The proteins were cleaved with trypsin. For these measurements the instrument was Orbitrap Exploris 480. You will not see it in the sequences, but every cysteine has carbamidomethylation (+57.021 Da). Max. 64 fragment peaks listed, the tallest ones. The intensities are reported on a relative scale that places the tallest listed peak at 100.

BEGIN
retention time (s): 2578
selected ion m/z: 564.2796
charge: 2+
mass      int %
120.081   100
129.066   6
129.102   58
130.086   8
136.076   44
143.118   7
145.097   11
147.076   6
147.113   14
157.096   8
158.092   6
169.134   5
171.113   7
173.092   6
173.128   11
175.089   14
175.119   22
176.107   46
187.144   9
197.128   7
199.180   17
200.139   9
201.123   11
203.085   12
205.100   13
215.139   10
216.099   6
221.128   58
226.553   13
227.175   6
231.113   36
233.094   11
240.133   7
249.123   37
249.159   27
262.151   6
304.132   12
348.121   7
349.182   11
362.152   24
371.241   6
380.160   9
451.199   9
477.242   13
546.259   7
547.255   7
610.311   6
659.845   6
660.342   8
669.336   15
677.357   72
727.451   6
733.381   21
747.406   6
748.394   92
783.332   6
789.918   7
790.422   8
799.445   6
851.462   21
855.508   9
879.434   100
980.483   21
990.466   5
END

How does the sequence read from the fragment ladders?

From precursor m/z 564.2796 and charge 2+, the neutral mass comes to 1126.545 Da.

We read the y series from the C-terminus, starting from water plus a proton (19.018):
y1 175.119: +156.101 = R
y2 262.151: +87.032 = S
y3 349.182: +87.031 = S
y4 477.242: +128.060 = Q
y6 677.357: +200.115 = a gap consistent with L/I + S, or T + V
y7 748.394: +71.037 = A
y8 879.434: +131.040 = M
y9 980.483: +101.049 = T
Taking the last y ion from MH+ leaves 147.07 = F

Series: b; read from: N-terminus; start: a proton (1.007):
b2 249.123: +248.116 = a gap consistent with F + T
b3 380.160: +131.037 = M
b4 451.199: +71.039 = A

The steps fix FTMA<200.115>QSSR, where a mass stands for residues that they leave open.

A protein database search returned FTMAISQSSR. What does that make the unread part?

Gap 200.115 -> IS (200.116)
The whole peptide comes to 1126.544 Da, against 1126.545 measured.

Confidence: firm, 99%
Identified fragments:
- y1, 175.119
- y2, 262.151
- y3, 349.182
- y4, 477.242
- y6, 677.357
- y7, 748.394
- y8, 879.434
- y9, 980.483
- b2, 249.123
- b3, 380.160
- b4, 451.199
- y1-NH3, 158.092
- y5-H2O, 546.259
- b2-H2O, 231.113
- b3-H2O, 362.152
- a2, 221.128
- internal IS-CO, 173.128
- internal MA-CO, 175.089
- internal IS, 201.123
- internal MA, 203.085
- internal TM-CO, 205.100
- internal SQ, 216.099
- internal TM, 233.094
- internal TMA, 304.132
- Imm-F, 120.081